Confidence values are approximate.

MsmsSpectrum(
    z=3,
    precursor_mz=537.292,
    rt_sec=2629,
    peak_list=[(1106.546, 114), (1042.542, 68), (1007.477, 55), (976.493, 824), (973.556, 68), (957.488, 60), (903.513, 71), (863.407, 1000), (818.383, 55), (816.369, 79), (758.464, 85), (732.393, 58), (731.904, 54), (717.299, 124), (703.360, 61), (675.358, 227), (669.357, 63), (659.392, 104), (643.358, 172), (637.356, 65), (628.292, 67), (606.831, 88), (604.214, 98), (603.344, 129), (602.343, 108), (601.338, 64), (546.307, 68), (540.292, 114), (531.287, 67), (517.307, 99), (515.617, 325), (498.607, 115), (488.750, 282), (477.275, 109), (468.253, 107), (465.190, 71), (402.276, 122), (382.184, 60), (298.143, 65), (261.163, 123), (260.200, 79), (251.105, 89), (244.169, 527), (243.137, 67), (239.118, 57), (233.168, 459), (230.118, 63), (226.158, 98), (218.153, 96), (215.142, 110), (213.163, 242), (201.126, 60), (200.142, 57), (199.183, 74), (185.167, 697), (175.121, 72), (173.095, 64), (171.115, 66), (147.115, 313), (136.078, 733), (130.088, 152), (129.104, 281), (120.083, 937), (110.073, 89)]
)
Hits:
1) FLTQM(ox)PTRFEVPK [90%]
Mods: oxidation on M5 | Elemental formula: C74H116N18O20S | Share of listed intensity explained: 32% | Cleavages seen: 5 of 12 | Observed mass: 1608.854 Da | Order taken from the database: T3-M5, P6-V11
Peak annotations: 120.083 = F immonium, 129.104 = y1-H2O+, 130.088 = y1-NH3+, 147.115 = y1+, 226.158 = y2-H2O+, 233.168 = a2+, 244.169 = y2+, 261.163 = b2+, 531.287 = precursor-H2O+++, 601.338 = y5-H2O+, 643.358 = y11-CH4SO++, 675.358 = y11++, 731.904 = y12++, 818.383 = b7-NH3+, 973.556 = y8+

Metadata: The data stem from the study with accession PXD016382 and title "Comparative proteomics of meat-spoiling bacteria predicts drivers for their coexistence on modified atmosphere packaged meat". Sample conditions: material: bacterial cells; medium: meat simulation medium; time: exponential growth phase. Proteins were cut into peptides with trypsin. Data were collected with HCD fragmentation on Q Exactive HF-X.